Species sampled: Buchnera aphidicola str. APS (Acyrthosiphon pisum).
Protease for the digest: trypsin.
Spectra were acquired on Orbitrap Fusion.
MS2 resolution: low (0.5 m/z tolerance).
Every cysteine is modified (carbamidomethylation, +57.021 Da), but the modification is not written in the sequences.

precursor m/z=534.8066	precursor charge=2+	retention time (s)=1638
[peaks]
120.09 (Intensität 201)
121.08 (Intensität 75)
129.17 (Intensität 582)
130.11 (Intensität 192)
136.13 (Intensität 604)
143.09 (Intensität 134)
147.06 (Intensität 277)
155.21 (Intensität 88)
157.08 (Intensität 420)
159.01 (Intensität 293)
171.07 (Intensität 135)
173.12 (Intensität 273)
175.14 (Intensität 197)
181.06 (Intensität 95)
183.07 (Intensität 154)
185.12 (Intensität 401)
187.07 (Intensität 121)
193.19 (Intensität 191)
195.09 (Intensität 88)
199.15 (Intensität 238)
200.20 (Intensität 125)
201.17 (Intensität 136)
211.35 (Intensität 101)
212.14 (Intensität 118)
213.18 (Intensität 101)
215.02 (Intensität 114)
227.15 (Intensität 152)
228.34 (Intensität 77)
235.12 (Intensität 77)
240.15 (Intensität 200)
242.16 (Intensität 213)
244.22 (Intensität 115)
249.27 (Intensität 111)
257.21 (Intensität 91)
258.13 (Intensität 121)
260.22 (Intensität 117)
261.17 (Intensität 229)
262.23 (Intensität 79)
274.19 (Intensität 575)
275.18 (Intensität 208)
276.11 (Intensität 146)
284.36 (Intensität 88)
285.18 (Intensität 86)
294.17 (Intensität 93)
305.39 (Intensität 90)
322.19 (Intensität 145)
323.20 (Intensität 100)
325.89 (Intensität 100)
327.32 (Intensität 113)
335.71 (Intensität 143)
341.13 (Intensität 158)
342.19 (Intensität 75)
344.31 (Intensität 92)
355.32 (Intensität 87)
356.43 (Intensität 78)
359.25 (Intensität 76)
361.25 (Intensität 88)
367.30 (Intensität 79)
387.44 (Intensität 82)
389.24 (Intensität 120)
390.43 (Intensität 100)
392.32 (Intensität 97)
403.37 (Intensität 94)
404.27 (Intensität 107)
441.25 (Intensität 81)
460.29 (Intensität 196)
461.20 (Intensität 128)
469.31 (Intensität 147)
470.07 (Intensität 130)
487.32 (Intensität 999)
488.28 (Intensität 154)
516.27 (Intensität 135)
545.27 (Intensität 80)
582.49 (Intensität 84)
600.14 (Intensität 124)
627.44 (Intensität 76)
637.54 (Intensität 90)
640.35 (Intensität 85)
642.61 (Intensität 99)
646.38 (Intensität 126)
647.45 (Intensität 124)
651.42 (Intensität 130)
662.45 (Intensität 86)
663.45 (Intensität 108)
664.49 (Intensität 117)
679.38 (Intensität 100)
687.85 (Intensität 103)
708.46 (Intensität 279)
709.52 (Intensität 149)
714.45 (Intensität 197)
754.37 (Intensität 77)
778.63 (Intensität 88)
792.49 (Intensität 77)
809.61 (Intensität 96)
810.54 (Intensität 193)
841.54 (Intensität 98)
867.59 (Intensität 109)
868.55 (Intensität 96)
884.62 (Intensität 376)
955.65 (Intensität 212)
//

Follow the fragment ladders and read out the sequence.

Since the precursor at m/z 534.8066 has charge 2+, its neutral mass is 1067.599 Da.

y series | from C-terminus | start H2O + H+ (19.018):
y1 147.06: +128.04 = K/Q
y2 261.17: +114.11 = N
y4 487.32: +226.15 = possibly E + P, or L/I + L/I (order not shown)
y6 714.45: +227.13 = possibly A + R, or K/Q + V, or L/I + N (order not shown)
y8 884.62: +170.17 = possibly A + V, or G + L/I (order not shown)
y9 955.65: +71.03 = A
From: last y ion; to: whole peptide (MH+); difference: 112.96 = L/I

b ladder as read from the N-terminus, with a proton (1.007) as the base:
b2 185.12: +184.11 = possibly A + L/I, or P + S (order not shown)
b3 242.16: +57.04 = G
b4 355.32: +113.16 = L/I
b6 582.49: +227.17 = possibly A + R, or K/Q + V, or L/I + N (order not shown)
b7 679.38: +96.89 = P
Delta (MH+ - H2O - last b): 371.22 = a gap that this step does not resolve

Between the cleavages of b 679.38 and y 261.17, by the precursor mass: 129.06 = E

Combined: LAGL<227.17>PEN(K/Q). These steps give only the mass of each gap. L stands for leucine or isoleucine, which have the same mass.

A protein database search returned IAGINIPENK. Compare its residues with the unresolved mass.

227.17 Da is NI, whose residues add up to 227.127.
Total: 1067.598 Da calculated, 1067.599 Da from the precursor.

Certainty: 99%
Annotated peaks:
y1	147.06
y2	261.17
y4	487.32
y6	714.45
y8	884.62
y9	955.65
b2	185.12
b3	242.16
b4	355.32
b6	582.49
b7	679.38
y1-H2O	129.17
b7-NH3	662.45
a2	157.08
a4	327.32
b5 or y4-H2O	469.31
y4 iso1	488.28